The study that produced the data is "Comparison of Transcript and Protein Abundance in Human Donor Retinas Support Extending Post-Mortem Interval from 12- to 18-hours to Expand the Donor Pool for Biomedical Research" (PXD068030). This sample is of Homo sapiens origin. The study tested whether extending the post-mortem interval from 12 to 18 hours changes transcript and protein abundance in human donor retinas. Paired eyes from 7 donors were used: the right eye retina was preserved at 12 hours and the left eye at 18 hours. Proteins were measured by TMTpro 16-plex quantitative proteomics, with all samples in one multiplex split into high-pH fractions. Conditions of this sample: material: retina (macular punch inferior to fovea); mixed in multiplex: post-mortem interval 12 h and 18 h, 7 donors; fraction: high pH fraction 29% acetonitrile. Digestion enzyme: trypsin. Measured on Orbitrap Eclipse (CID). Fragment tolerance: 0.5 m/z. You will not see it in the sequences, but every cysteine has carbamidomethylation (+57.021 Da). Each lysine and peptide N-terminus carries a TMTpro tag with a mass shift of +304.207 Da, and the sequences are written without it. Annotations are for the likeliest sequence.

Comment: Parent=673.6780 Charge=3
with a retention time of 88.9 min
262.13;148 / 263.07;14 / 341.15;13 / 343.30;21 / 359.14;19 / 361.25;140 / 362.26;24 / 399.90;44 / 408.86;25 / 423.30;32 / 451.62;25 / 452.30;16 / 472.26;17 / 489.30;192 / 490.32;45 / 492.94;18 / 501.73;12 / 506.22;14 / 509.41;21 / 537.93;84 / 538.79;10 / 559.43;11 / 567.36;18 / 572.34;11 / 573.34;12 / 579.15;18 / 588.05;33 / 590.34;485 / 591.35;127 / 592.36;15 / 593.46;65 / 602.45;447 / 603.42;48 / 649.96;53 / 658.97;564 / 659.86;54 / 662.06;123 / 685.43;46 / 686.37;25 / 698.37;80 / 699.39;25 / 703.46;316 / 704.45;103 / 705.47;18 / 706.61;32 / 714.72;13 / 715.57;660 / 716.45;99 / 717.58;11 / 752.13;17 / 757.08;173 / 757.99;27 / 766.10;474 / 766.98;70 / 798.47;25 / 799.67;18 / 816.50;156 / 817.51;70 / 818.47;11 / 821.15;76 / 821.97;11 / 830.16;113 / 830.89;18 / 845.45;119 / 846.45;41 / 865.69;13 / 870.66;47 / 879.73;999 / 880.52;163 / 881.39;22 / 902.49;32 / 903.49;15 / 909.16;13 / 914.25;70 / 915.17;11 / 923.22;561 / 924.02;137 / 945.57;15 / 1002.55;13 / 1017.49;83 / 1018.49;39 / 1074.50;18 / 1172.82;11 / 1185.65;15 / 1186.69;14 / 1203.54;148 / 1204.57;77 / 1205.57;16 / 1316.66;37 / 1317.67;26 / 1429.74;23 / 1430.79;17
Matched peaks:
* 262.13 = y2 +SR
* 361.25 = y3 +V
* 489.30 = y4 +Q
* 590.34 = y5 +T
* 703.46 = y6 +L
* 816.50 = y7 +L
* 408.86 = y7^2
* 945.57 = y8 +E
* 1002.55 = y9 +G
* 588.05 = y11^2 +GD
* 698.37 = b3 +FDM
* 845.45 = b4 +F
* 902.49 = b5 +G
* 1017.49 = b6 +D
* 1074.50 = b7 +G
* 537.93 = b7^2
* 1203.54 = b8 +E
* 602.45 = b8^2
* 1316.66 = b9 +L
* 658.97 = b9^2
* 1429.74 = b10 +L
* 715.57 = b10^2
* 766.10 = b11^2 +T
* 830.16 = b12^2 +Q
* 879.73 = b13^2 +V
* 923.22 = b14^2 +S
* 685.43 = y6-18
* 798.47 = y7-18
* 399.90 = y7-18^2
* 593.46 = b8-18^2
* 649.96 = b9-18^2
* 757.08 = b11-18^2
* 362.26 = y3 iso1
* 490.32 = y4 iso1
* 591.35 = y5 iso1
* 699.39 = b3 iso1
* 704.45 = y6 iso1
* 817.51 = y7 iso1
* 846.45 = b4 iso1
* 903.49 = b5 iso1
* 1018.49 = b6 iso1
* 1204.57 = b8 iso1
* 1317.67 = b9 iso1
* 1430.79 = b10 iso1
Match: FDMFGDGELLTQVSR 0.99
Molecular formula: C83[13C]7H140N20[15N]2O28S
Calculated monoisotopic mass: 2018.0104 Da
Backbone bonds with an ion: 12 of 14
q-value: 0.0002
Order not fixed by the main ion series: F1-M3